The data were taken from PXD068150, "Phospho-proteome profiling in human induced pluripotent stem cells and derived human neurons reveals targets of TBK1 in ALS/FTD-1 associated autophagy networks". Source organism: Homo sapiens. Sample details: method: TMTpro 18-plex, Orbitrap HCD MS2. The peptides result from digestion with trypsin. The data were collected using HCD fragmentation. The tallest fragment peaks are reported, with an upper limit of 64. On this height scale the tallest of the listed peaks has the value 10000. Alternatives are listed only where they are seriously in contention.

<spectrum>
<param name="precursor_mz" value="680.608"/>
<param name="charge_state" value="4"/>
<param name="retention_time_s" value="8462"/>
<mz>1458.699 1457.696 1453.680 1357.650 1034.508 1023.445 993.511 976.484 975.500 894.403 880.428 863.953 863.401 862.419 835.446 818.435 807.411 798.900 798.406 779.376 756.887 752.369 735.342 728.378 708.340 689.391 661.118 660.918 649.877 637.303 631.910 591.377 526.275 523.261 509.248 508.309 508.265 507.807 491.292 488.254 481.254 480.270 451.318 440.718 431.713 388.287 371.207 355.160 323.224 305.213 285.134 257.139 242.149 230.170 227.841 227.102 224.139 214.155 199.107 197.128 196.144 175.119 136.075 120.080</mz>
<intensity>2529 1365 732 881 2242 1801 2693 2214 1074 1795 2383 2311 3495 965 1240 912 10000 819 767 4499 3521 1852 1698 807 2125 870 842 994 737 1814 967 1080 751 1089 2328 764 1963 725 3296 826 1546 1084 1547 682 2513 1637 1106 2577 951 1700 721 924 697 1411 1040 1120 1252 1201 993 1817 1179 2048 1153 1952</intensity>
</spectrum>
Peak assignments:
175.12,y_1
523.26,y_4
637.30,y_5
708.34,y_6
779.38,y_7
894.40,y_8
1023.45,y_9
728.38,y_10++
756.89,y_11++
807.41,y_12++
863.95,y_13++
242.15,b_2
526.28,b_4
752.37,b_6
880.43,b_7
440.72,b_7++
993.51,b_8
798.41,y_12-H2O++
798.90,y_12-NH3++
224.14,b_2-H2O
371.21,b_3-H2O
508.27,b_4-H2O
509.25,b_4-NH3
735.34,b_6-NH3
862.42,b_7-H2O
863.40,b_7-NH3
431.71,b_7-H2O++
975.50,b_8-H2O
976.48,b_8-NH3
488.25,b_8-H2O++
214.16,a_2
199.11,PE-CO internal
227.10,PE internal
257.14,FH-CO internal
285.13,FH internal
355.16,PEQ internal
591.38,TGK[+304.2071] internal
120.08,F immonium
136.08,Y immonium
305.21,tag ion
Proposed sequence: QLFHPEQLITGK[+304.2071]EDAANNYAR
Chance of being right: 99%
Alternatives: -
Molecular formula: C114[13C]7H188N32[15N]2O37 | Share of listed intensity explained: 71% | Neutral mass: 2718.403 Da | Order not fixed by the main ion series: Q1-L2, F3-H4, P5-E6, N18-A20